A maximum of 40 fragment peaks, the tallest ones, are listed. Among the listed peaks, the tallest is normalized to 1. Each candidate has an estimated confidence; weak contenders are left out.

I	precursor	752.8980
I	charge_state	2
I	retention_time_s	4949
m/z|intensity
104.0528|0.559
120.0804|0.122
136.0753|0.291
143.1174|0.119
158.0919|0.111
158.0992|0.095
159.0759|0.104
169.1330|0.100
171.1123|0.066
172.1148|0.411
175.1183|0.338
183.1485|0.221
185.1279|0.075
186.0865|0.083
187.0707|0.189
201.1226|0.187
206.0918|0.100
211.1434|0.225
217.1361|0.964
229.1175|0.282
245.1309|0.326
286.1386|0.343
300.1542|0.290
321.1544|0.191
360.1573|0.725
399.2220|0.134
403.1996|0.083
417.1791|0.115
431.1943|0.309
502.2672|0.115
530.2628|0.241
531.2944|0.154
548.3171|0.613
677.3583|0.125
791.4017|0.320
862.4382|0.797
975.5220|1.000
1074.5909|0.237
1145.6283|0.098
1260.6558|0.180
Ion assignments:
  175.1183 y1 +R
  548.3171 y4 +PLY
  677.3583 y5 +E
  791.4017 y6 +N
  862.4382 y7 +A
  975.5220 y8 +I
  1074.5909 y9 +V
  1145.6283 y10 +A
  1260.6558 y11 +D
  245.1309 b2 +ML
  360.1573 b3 +D
  431.1943 b4 +A
  530.2628 b5 +V
  158.0919 y1-NH3
  321.1544 y2-NH3
  531.2944 y4-NH3
  217.1361 a2
  403.1996 a4
  502.2672 a5
  143.1174 int AV-CO
  159.0759 int DA-CO
  171.1123 int AV
  183.1485 int PL-CO
  185.1279 int IA
  186.0865 int AN
  187.0707 int DA
  201.1226 int LD-CO
  211.1434 int PL
  229.1175 int LD
  286.1386 int DAV
  300.1542 int LDA
  399.2220 int LDAV
  104.0528 imm. M
  136.0753 imm. Y
Rank 1: MLDAVIANEPLYR
Match probability: 99%
Formula: C67H109N17O20S | Theoretical neutral mass: 1503.7755 Da | Bonds covered: 9 of 12 | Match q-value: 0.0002 | From protein: BMA-EFTU-2 (bma-eftu-2, A0A1U7F448) | Location: 796-808 | Neutral mass: 1503.781 Da | Residues the ladder does not order: M1-L2, P10-Y12

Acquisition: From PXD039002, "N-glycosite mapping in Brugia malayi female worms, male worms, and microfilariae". Sample from Brugia malayi. Worm lysis in SDS/DTT, FASP trypsin digestion, optional Fbs1-GYR N-glycopeptide enrichment, PNGase F deglycosylation in 18O water; nanoLC C18 (Aurora 25 cm) 180 min gradient, Q Exactive, top-10 stepped-energy HCD, technical triplicates. Sample conditions: material: microfilariae; time: microfilariae; treatment: PNGase F deglycosylation in 18O water; extract: total tryptic peptides (no enrichment). The proteins had been digested by trypsin. Instrument and fragmentation method: Q Exactive, HCD.